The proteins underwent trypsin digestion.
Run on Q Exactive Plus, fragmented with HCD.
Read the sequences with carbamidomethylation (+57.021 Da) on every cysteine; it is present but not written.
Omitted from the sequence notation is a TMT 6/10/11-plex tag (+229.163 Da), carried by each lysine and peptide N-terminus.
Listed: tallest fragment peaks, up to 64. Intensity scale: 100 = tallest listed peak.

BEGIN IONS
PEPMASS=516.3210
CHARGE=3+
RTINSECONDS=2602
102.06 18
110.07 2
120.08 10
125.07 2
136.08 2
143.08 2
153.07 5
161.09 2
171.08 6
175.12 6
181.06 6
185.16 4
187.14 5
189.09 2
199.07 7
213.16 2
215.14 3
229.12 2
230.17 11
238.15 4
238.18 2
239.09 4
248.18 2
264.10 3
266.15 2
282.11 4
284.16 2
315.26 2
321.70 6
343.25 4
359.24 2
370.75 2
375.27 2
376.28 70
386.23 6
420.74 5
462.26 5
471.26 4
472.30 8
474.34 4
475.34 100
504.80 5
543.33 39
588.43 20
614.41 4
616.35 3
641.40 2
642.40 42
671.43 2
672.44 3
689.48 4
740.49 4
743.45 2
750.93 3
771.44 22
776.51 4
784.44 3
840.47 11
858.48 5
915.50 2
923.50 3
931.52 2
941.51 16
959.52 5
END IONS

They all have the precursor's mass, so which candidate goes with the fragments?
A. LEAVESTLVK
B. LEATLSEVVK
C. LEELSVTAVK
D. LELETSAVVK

A, peptide LEAVESTLVK. Totals of matched b and y ions: 13 for A, 6 for B, 5 for C and 5 for D.

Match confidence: high, 99%
Peak annotations: y2 at 475.34; y1 at 376.28; b4 at 642.40; b3 at 543.33; b5 at 771.44; y3 at 588.43; E immonium at 102.06; b7-H2O at 941.51; cleaved tag at 230.17; b6-H2O at 840.47; b2 at 472.30; internal ST-H2O at 171.08; internal TL-CO at 187.14; b6 at 858.48; b7 at 959.52; a4 at 614.41; b1 at 343.25; y4 at 689.48; internal LV-CO at 185.16; y5 at 776.51; internal TL at 215.14; internal VE at 229.12; y2²⁺ at 238.18; internal LV at 213.16; a5 at 743.45; internal ST at 189.09; internal ST-CO at 161.09; a1 at 315.26